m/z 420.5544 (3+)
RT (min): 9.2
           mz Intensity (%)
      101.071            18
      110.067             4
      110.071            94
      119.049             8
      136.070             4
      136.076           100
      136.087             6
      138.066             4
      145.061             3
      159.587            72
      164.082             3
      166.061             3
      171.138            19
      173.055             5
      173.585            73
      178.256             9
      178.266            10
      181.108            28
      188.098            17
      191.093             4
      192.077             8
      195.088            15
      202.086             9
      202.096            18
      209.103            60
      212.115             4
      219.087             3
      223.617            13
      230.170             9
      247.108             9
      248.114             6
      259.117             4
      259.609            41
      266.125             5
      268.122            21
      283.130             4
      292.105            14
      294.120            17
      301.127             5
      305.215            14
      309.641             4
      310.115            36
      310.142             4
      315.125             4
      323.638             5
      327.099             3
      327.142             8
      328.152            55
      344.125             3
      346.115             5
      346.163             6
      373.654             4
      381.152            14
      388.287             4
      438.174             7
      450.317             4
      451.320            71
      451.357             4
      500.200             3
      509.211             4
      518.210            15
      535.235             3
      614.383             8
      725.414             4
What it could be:
1. HAHGDQYK(tmtpro) | 0.99
PTMs: a TMTpro tag on K8
Monoisotopic mass: 1258.6379 Da
Mass error: +2.7 ppm
Matched intensity: 68%
Protein: Isocitrate dehydrogenase [NADP], mitochondrial (Idh2, P54071)
Taxon: Mus musculus
Observed mass: 1258.641 Da
Order not shown by the fragments: H1-A2
Fragment matches:
y1 +K(tmtpro)	451.320
y2 +Y	614.383
b2 +HA	209.103
b3 +H	346.163
b3^2+	173.585
b4^2+ +G	202.096
b5 +D	518.210
b5^2+	259.609
b6^2+ +Q	323.638
y3-NH3	725.414
b2-H2O	191.093
b3-H2O	328.152
b5-H2O	500.200
b6-NH3^2+	315.125
a2	181.108
int GD-CO	145.061
int GD	173.055
int HG	195.088
int AHG	266.125
int HGD	310.115
int AHGD	381.152
int HGDQ	438.174
Imm-Q	101.071
Imm-H	110.071
Imm-Y	136.076
whole tag	305.215

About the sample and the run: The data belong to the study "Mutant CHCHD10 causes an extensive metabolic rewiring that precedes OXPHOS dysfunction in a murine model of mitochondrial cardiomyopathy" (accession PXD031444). Sample source (organism): Mus musculus. The sample: material: heart. Enzyme used for proteolysis: trypsin. Peptides were fragmented with HCD and the spectra were recorded on Orbitrap Fusion Lumos.